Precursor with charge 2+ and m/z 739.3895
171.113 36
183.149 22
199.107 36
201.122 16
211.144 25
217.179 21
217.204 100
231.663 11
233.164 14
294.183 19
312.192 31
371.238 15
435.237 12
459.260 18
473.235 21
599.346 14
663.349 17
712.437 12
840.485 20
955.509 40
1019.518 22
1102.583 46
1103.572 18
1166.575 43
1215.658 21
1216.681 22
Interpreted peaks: y3 435.237; y5 663.349; y8 1019.518; b2 199.107; b3 312.192; b4 459.260; y3-CH4SO 371.238; y5-CH4SO 599.346; y6-CH4SO 712.437; y9-CH4SO 1102.583; b3-H2O 294.183; a2 171.113
Best hit: TPLFDQIIDM[+15.9949]LR
Conf.: fairly high
Other possibilities: none close
Modified residues: oxidation on M10; Calculated mass: 1476.7647 Da; Mass error: -0.1 ppm; Bonds covered: 5 of 11; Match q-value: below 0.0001; Taxon: Homo sapiens

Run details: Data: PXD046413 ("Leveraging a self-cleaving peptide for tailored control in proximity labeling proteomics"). The analysed material came from Homo sapiens. Sample conditions: material: cells; extract: streptavidin pull-down of biotinylated proteins. Digestion protease: trypsin. The mass spectrometer used for acquisition was Q Exactive HF. Where isotope peaks gave a fragment's charge, it was converted to its singly charged m/z.